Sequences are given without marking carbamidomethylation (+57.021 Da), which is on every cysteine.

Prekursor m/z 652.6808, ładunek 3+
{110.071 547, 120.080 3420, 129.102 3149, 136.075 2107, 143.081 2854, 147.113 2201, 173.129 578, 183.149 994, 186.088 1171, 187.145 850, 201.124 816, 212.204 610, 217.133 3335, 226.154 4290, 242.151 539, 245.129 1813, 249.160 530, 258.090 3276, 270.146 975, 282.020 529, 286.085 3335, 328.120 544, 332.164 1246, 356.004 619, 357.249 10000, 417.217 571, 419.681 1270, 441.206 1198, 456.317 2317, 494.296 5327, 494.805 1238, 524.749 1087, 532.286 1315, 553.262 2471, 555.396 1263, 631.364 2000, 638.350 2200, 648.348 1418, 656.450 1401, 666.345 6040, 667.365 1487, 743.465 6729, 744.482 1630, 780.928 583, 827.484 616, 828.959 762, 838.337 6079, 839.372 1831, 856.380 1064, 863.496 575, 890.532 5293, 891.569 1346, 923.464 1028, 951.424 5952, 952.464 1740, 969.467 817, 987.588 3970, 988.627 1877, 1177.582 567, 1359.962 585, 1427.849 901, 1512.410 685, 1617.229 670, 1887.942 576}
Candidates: {"(+42.01)-TCPKPDDLPFSTVVPLK": 0.90}
Mods: acetylation on the N-terminus | Monoisotopic mass: 1955.0074 Da | Intensity explained: 62% | Bonds covered: 6 of 16 | Precursor neutral mass: 1955.021 Da
Annotated peaks:
mz,ion
147.113,y1
357.249,y3
456.317,y4
743.465,y7
890.532,y8
987.588,y9
494.296,y9++
129.102,y1-H2O
286.085,b2-H2O
838.337,b7-H2O
951.424,b8-H2O
173.129,int. TV-CO
201.124,int. TV
217.133,int. PF-CO
226.154,int. PK
245.129,int. PF
258.090,int. CP
553.262,int. PKPDD
666.345,int. PKPDDL
120.080,imm(F)

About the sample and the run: Source species: Homo sapiens. The peptides come from proteins digested with trypsin. Peptide fragmentation: HCD.